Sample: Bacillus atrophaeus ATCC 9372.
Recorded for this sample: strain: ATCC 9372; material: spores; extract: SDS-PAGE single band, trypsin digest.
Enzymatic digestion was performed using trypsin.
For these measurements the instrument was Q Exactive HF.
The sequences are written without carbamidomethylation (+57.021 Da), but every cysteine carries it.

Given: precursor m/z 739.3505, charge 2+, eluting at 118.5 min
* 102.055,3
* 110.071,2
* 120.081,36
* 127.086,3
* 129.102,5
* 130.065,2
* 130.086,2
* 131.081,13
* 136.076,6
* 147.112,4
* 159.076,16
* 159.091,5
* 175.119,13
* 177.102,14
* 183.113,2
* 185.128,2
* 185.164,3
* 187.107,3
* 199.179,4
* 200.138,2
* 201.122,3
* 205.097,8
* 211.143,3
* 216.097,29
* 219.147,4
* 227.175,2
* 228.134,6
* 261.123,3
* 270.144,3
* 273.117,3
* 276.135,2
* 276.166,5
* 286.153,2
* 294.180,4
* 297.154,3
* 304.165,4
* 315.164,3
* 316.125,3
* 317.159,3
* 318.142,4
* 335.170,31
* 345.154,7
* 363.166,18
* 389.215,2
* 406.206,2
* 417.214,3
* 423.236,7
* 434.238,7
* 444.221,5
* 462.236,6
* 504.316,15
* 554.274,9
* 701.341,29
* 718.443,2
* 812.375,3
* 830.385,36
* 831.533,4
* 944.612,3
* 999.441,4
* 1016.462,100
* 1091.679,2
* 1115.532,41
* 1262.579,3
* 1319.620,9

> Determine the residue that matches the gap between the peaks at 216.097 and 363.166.
Difference 147.069, in line with phenylalanine (F) (residue mass 147.068).

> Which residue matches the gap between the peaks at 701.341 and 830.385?
That is a gap of 129.044, so it matches glutamate (E) (residue mass 129.043).

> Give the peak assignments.
imm(E) 102.055; imm(F) 120.081; a2 131.081; b2 159.076; imm(W) 159.091; y1 175.119; internal-GF-CO 177.102; internal-GF 205.097; b3 216.097; internal-AGF 276.135; y2 276.166; internal-VW 286.153; internal-GFV 304.165; a4 335.170; b4-H2O 345.154; b4 363.166; y3-NH3 406.206; y3 423.236; a5 434.238; b5-H2O 444.221; b5 462.236; y4 554.274; y5 701.341; y6-H2O 812.375; y6 830.385; y7-NH3 999.441; y7 1016.462; y8 1115.532; y10 1319.620

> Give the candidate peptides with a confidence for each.
  SAGFVWEFMFTR (very high)

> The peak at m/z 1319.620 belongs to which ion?
m/z 1319.620 is identified as y10, representing the last 10 residues (GFVWEFMFTR), charge 1+.

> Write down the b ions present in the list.
b2, b3, b4 and b5.